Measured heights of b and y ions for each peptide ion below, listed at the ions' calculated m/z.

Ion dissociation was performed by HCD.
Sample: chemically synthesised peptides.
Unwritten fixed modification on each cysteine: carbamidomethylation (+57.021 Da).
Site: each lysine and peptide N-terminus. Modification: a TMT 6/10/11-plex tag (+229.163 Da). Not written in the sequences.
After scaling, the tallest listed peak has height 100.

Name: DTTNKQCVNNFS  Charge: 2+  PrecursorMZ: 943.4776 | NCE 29
* 345.197: 24 (b1)
* 446.245: 5 (b2)
* 481.204: 2 (y4)
* 547.292: 4 (b3)
* 573.830: 12 (b6(2+))
* 653.845: 33 (b7(2+))
* 661.335: 5 (b4)
* 703.379: 33 (b8(2+))
* 760.401: 45 (b9(2+))
* 817.422: 100 (b10(2+))
* 890.956: 60 (b11(2+))
* 1018.593: 5 (b5)
* 1146.652: 5 (b6)
* 1225.620: 4 (y8)
* 1306.683: 3 (b7)
* 1339.663: 2 (y9)
* 1405.751: 4 (b8)
* 1519.794: 1 (b9)
* 1541.758: 4 (y11)

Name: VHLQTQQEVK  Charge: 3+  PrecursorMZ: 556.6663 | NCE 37
* 233.652: 15 (b2(2+))
* 290.194: 11 (b3(2+))
* 329.239: 27 (b1)
* 354.224: 42 (b4(2+))
* 376.276: 89 (y1)
* 404.748: 15 (b5(2+))
* 466.298: 100 (b2)
* 468.777: 14 (b6(2+))
* 475.344: 57 (y2)
* 532.806: 9 (b7(2+))
* 545.309: 5 (y7(2+))
* 579.382: 61 (b3)
* 597.327: 4 (b8(2+))
* 604.387: 58 (y3)
* 707.440: 26 (b4)
* 732.445: 45 (y4)
* 808.488: 9 (b5)
* 860.504: 9 (y5)
* 936.546: 5 (b6)
* 961.552: 14 (y6)

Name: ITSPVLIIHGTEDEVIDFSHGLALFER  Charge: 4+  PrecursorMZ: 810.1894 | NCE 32
* 175.119: 30 (y1)
* 471.761: 55 (y8(2+))
* 515.277: 16 (y9(2+))
* 531.334: 14 (b3)
* 564.314: 14 (y4)
* 588.812: 31 (y10(2+))
* 602.387: 42 (b9(2+))
* 630.898: 20 (b10(2+))
* 635.351: 26 (y5)
* 724.683: 69 (y19(3+))
* 727.455: 59 (b5)
* 745.943: 13 (b12(2+))
* 748.435: 21 (y6)
* 803.456: 15 (b13(2+))
* 805.457: 90 (y7)
* 830.774: 26 (b21(3+))
* 840.539: 100 (b6)
* 867.977: 53 (b14(2+))
* 868.469: 44 (b22(3+))
* 917.512: 62 (b15(2+))
* 942.516: 33 (y8)
* 953.623: 72 (b7)
* 974.054: 17 (b16(2+))
* 989.481: 22 (y17(2+))
* 1017.992: 99 (y18(2+))
* 1029.548: 37 (y9)
* 1031.567: 81 (b17(2+))
* 1066.707: 76 (b8)
* 1086.521: 98 (y19(2+))
* 1143.063: 31 (y20(2+))
* 1148.617: 20 (b19(2+))
* 1176.616: 21 (y10)
* 1291.643: 26 (y11)
* 1404.727: 15 (y12)

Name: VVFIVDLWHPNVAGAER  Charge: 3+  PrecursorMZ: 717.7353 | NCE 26
* 175.119: 6 (y1)
* 329.239: 4 (b1)
* 407.214: 8 (y8(2+))
* 428.307: 2 (b2)
* 432.220: 2 (y4)
* 475.744: 28 (y9(2+))
* 503.257: 3 (y5)
* 568.783: 5 (y10(2+))
* 575.375: 3 (b3)
* 602.326: 2 (y6)
* 625.325: 23 (y11(2+))
* 669.892: 50 (b9(2+))
* 682.839: 1 (y12(2+))
* 688.460: 6 (b4)
* 716.369: 4 (y7)
* 732.373: 1 (y13(2+))
* 775.440: 2 (b11(2+))
* 787.528: 4 (b5)
* 813.421: 100 (y8)
* 824.974: 4 (b12(2+))
* 860.493: 4 (b13(2+))
* 862.449: 2 (y15(2+))
* 902.555: 28 (b6)
* 911.984: 4 (y16(2+))
* 924.522: 2 (b15(2+))
* 950.480: 17 (y9)
* 989.043: 7 (b16(2+))
* 1015.639: 27 (b7)
* 1136.560: 4 (y10)
* 1201.718: 21 (b8)
* 1338.777: 2 (b9)

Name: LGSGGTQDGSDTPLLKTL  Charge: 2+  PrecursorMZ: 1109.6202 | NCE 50
* 343.254: 100 (b1)
* 400.276: 73 (b2)
* 487.308: 56 (b3)
* 544.329: 50 (b4)
* 590.407: 38 (y3)
* 601.351: 66 (b5)
* 702.398: 31 (b6)
* 816.576: 2 (y5)
* 830.457: 20 (b7)
* 913.628: 7 (y6)
* 945.484: 50 (b8)
* 1002.505: 11 (b9)
* 1089.537: 6 (b10)
* 1204.564: 28 (b11)

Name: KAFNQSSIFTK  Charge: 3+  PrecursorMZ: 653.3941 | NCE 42
* 294.218: 33 (b1(2+))
* 329.736: 44 (b2(2+))
* 376.276: 97 (y1)
* 403.270: 32 (b3(2+))
* 460.292: 73 (b4(2+))
* 477.323: 99 (y2)
* 524.321: 65 (b5(2+))
* 567.837: 50 (b6(2+))
* 587.428: 31 (b1)
* 611.353: 43 (b7(2+))
* 624.392: 100 (y3)
* 658.465: 14 (b2)
* 667.895: 5 (b8(2+))
* 737.476: 21 (y4)
* 805.534: 7 (b3)
* 824.508: 17 (y5)
* 911.540: 17 (y6)
* 919.577: 17 (b4)
* 1039.599: 4 (y7)
* 1047.635: 5 (b5)
* 1134.667: 6 (b6)
* 1153.641: 3 (y8)
* 1221.699: 4 (b7)
* 1371.747: 2 (y10)

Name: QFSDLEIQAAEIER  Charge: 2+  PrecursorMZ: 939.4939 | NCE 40
* 175.119: 91 (y1)
* 304.162: 12 (y2)
* 358.229: 100 (b1)
* 417.246: 36 (y3)
* 505.297: 25 (b2)
* 546.288: 8 (y4)
* 592.329: 10 (b3)
* 617.325: 12 (y5)
* 688.362: 17 (y6)
* 707.356: 94 (b4)
* 816.421: 11 (y7)
* 820.440: 28 (b5)
* 929.505: 26 (y8)
* 949.483: 75 (b6)
* 1058.548: 8 (y9)
* 1062.567: 19 (b7)
* 1171.632: 39 (y10)
* 1190.625: 7 (b8)
* 1261.663: 4 (b9)
* 1286.659: 6 (y11)
* 1332.700: 2 (b10)
* 1373.691: 8 (y12)
* 1461.742: 2 (b11)
* 1520.759: 6 (y13)

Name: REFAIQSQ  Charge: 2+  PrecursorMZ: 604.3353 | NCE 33
* 147.076: 38 (y1)
* 234.108: 50 (y2)
* 362.167: 10 (y3)
* 367.213: 17 (b4(2+))
* 386.271: 7 (b1)
* 423.755: 23 (b5(2+))
* 475.251: 2 (y4)
* 487.785: 100 (b6(2+))
* 515.314: 7 (b2)
* 531.301: 50 (b7(2+))
* 662.382: 4 (b3)
* 693.357: 2 (y6)
* 733.419: 15 (b4)
* 846.503: 29 (b5)
* 974.562: 28 (b6)
* 1061.594: 9 (b7)